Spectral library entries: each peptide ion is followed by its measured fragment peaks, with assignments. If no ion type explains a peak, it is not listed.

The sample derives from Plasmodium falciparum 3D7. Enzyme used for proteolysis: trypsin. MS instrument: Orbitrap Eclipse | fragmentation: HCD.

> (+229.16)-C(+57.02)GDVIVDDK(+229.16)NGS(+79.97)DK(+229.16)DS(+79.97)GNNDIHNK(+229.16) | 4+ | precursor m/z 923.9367
1) 110.071/9 "Imm-H"
2) 230.170/100 "tag ion"
3) 252.109/3 "internal HN"
4) 314.192/5 "y3++"
5) 362.206/7 "a1"
6) 376.276/21 "y1"
7) 390.201/8 "b1"
8) 447.222/3 "b2"
9) 473.292/10 "y2-NH3"
10) 490.319/27 "y2"
11) 562.249/43 "b3"
12) 588.319/4 "internal DDK(+229.16)"
13) 627.378/17 "y3"
14) 633.323/2 "a4"
15) 661.318/18 "b4"
16) 740.462/10 "y4"
17) 746.407/3 "a5"
18) 774.402/14 "b5"
19) 841.454/3 "y11-H3PO4++"
20) 873.470/6 "b6"
21) 902.427/4 "y17+++"
22) 988.496/11 "b7"
23) 1103.524/13 "b8"
24) 1209.617/3 "y9-H3PO4"
ID confidence: 99%

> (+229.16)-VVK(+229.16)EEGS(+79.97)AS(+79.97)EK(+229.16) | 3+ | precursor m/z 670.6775
1) 230.170/100 "tag ion"
2) 301.244/13 "a1"
3) 329.239/21 "b1"
4) 376.276/27 "y1"
5) 428.307/10 "b2"
6) 457.808/9 "b4++"
7) 487.308/4 "y2-H2O"
8) 505.319/9 "y2"
9) 522.329/13 "b5++"
10) 550.840/7 "b6++"
11) 574.340/9 "y3-H3PO4"
12) 585.350/13 "b7-H3PO4++"
13) 620.868/6 "b8-H3PO4++"
14) 638.019/10 "precursor-H3PO4+++"
15) 645.376/9 "y4-H3PO4"
ID confidence: 99%